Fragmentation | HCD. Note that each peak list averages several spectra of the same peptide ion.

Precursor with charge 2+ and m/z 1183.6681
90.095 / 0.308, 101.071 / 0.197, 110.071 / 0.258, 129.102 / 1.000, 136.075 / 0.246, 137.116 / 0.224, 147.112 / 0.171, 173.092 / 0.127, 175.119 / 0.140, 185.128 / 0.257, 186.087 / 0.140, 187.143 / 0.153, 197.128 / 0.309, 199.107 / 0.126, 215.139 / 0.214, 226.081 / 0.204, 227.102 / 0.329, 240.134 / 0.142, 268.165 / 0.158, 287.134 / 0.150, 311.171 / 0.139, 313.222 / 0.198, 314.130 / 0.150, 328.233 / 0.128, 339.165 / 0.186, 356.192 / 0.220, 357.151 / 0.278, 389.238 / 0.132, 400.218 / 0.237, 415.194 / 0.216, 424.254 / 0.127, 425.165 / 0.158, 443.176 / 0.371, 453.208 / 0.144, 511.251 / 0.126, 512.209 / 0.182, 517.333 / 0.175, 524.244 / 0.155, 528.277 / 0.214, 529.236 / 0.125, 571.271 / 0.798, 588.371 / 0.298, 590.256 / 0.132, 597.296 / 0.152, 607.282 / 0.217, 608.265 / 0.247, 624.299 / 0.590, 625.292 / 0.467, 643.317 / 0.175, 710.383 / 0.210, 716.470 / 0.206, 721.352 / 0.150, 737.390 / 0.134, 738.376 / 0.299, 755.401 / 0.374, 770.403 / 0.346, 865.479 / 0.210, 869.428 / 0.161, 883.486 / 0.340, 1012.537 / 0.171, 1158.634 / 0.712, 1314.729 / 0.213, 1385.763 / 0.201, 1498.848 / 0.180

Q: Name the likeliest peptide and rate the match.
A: {"ITANQNLIIAGVPESEKAKIEK": 0.99}

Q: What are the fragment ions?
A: 101.071 -> Q immonium; 129.102 -> y1-H2O; 147.112 -> y1; 187.143 -> a2; 197.128 -> b2-H2O; 215.139 -> b2; 268.165 -> b3-H2O; 287.134 -> internal TAN; 313.222 -> internal AKI; 314.130 -> internal PES; 328.233 -> internal KAK; 356.192 -> internal QNL; 357.151 -> internal NQN; 389.238 -> y3; 400.218 -> b4; 415.194 -> internal TANQ; 443.176 -> internal PESE; 511.251 -> b5-NH3; 517.333 -> y4; 528.277 -> b5; 571.271 -> internal PESEK; 588.371 -> y5; 625.292 -> b6-NH3; 716.470 -> y6; 737.390 -> b7-H2O; 738.376 -> b7-NH3; 755.401 -> b7; 1158.634 -> y10; 1314.729 -> y12; 1385.763 -> y13; 1498.848 -> y14

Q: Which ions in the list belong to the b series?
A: b2, b4, b5 and b7.

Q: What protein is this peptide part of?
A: Sulfite reductase [NADPH] hemoprotein beta-component (cysI, P17846), residues 392 to 413.